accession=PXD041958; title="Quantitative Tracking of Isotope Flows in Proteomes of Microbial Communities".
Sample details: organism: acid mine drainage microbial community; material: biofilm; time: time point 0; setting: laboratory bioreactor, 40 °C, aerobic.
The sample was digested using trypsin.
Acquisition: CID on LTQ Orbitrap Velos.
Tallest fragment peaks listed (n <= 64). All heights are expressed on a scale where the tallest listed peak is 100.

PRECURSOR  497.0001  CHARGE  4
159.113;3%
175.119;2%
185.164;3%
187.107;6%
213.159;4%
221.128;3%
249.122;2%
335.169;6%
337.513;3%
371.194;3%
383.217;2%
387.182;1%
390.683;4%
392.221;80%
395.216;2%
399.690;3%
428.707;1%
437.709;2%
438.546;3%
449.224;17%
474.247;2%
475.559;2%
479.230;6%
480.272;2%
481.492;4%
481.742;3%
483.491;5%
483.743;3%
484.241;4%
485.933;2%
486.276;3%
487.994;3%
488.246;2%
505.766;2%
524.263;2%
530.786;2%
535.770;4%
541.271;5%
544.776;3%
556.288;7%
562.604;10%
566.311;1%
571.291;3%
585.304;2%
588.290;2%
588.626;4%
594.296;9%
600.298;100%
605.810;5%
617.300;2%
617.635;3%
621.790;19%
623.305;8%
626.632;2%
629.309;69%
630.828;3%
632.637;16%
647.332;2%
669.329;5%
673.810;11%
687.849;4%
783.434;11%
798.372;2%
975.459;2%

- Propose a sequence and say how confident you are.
  VSIDKDN[+0.9840]TTIVEGAGEHAK (strong)

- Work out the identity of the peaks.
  {"y_5": 541.271, "y_7": 669.329, "y_7²⁺": 335.169, "y_8": 798.372, "y_8²⁺": 399.690, "y_9²⁺": 449.224, "y_10²⁺": 505.766, "y_10³⁺": 337.513, "y_11²⁺": 556.288, "y_11³⁺": 371.194, "y_15³⁺": 524.263, "y_16³⁺": 562.604, "y_17³⁺": 600.298, "y_18³⁺": 629.309, "b_2": 187.107, "b_7²⁺": 387.182, "b_8²⁺": 437.709, "b_9": 975.459, "b_10²⁺": 544.776, "y_6-H2O": 594.296, "y_8-H2O²⁺": 390.683, "b_8-H2O²⁺": 428.707, "b_9-H2O²⁺": 479.230, "b_10-H2O²⁺": 535.770, "b_11-H2O²⁺": 585.304, "a_2": 159.113, "internal IV-CO": 185.164, "internal IV": 213.159}